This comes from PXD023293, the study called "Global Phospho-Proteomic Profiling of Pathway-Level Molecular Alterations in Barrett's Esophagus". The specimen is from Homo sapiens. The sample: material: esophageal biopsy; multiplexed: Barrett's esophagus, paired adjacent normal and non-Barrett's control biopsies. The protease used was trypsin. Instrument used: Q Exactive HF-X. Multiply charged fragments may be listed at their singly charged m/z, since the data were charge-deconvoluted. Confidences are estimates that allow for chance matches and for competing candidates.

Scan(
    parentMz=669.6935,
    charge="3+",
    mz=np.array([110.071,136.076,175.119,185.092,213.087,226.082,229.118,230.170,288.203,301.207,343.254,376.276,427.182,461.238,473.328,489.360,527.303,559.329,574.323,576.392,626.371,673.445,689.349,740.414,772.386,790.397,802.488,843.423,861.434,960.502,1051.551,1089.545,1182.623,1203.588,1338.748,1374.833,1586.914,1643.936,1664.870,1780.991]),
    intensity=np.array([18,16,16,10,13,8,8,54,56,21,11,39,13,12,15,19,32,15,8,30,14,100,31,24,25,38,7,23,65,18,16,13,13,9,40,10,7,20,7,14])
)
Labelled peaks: 376.28 y1, 489.36 y2, 576.39 y3, 673.45 y4, 301.21 b1, 461.24 b2, 574.32 b3, 689.35 b4, 790.40 b5, 861.43 b6, 960.50 b7, 1089.55 b8, 1203.59 b9, 772.39 b5-H2O, 843.42 b6-H2O, 185.09 int(PS), 229.12 int(LD), 230.17 tag ion
Peptide candidates:
1) [+229.1629]-AC[+57.0215]LDTAVENMPSLK[+229.1629], secure
Intensity explained: 57%
Cleavages seen: 13 of 13
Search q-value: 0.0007
Protein: Fatty acid synthase (FASN, P49327)
Order taken from the database: none